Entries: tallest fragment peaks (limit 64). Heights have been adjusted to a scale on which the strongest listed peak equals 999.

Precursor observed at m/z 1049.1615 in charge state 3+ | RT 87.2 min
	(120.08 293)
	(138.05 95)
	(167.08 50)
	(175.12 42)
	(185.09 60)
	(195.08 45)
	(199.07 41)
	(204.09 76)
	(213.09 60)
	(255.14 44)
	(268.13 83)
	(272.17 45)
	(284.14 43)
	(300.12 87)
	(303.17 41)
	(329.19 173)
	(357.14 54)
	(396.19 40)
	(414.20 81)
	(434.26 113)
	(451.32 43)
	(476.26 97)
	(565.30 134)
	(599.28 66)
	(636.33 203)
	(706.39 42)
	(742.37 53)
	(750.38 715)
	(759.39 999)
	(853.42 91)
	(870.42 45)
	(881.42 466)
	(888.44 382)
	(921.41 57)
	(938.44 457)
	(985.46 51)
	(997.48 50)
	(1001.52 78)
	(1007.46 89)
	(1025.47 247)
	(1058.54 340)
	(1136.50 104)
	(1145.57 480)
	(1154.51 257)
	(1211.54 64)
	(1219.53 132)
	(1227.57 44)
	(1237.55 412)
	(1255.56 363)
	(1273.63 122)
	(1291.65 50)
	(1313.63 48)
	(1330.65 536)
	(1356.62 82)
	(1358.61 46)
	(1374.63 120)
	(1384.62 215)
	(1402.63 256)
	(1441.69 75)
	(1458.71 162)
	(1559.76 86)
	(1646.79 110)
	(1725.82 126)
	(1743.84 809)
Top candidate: (tmtpro)-EMANMGSETFPSTQGQSGIEPWFGPR
Match probability: 99%
Modified residues: a TMTpro tag on the N-terminus; Calculated mass: 3144.4606 Da; Precursor mass error: +0.7 ppm; Backbone bonds with an ion: 24 of 25; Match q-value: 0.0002; From protein: G protein-coupled receptor associated sorting protein 2 (Gprasp2, D4A542); Measured neutral mass: 3144.463 Da
Assignments:
	(120.08 293) immonium F
	(138.05 95) ?
	(167.08 50) int. PS-H2O
	(175.12 42) y1+
	(185.09 60) int. PS
	(195.08 45) ?
	(199.07 41) ?
	(204.09 76) ?
	(213.09 60) ?
	(255.14 44) y2-NH3+
	(268.13 83) ?
	(272.17 45) y2+
	(284.14 43) int. PW
	(300.12 87) ?
	(303.17 41) ?
	(329.19 173) y3+
	(357.14 54) ?
	(396.19 40) ?
	(414.20 81) int. PSTQ
	(434.26 113) b1+
	(451.32 43) ?
	(476.26 97) y4+
	(565.30 134) b2+
	(599.28 66) int. PSTQGQ
	(636.33 203) b3+
	(706.39 42) ?
	(742.37 53) y6-NH3+
	(750.38 715) b4+
	(759.39 999) y6+
	(853.42 91) a5+
	(870.42 45) y7-H2O+
	(881.42 466) b5+
	(888.44 382) y7+
	(921.41 57) b6-NH3+
	(938.44 457) b6+
	(985.46 51) ?
	(997.48 50) a7+
	(1001.52 78) y8+
	(1007.46 89) b7-H2O+
	(1025.47 247) b7+
	(1058.54 340) y9+
	(1136.50 104) b8-H2O+
	(1145.57 480) y10+
	(1154.51 257) b8+
	(1211.54 64) ?
	(1219.53 132) ?
	(1227.57 44) a9+
	(1237.55 412) b9-H2O+
	(1255.56 363) b9+
	(1273.63 122) y11+
	(1291.65 50) ?
	(1313.63 48) y12-NH3+
	(1330.65 536) y12+
	(1356.62 82) y25++
	(1358.61 46) ?
	(1374.63 120) a10+
	(1384.62 215) b10-H2O+
	(1402.63 256) b10+
	(1441.69 75) y13-NH3+
	(1458.71 162) y13+
	(1559.76 86) y14+
	(1646.79 110) y15+
	(1725.82 126) y16-H2O+
	(1743.84 809) y16+

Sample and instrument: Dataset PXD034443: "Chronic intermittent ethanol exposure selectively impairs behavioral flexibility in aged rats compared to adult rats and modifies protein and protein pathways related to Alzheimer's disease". Organism of origin: Rattus norvegicus. Recorded for this sample: material: hippocampus; time: young adult (8 weeks old at start); tmt mix: ethanol gavage and water gavage rats; fraction: 23. For digestion, trypsin was used. The instrument used was Q Exactive HF.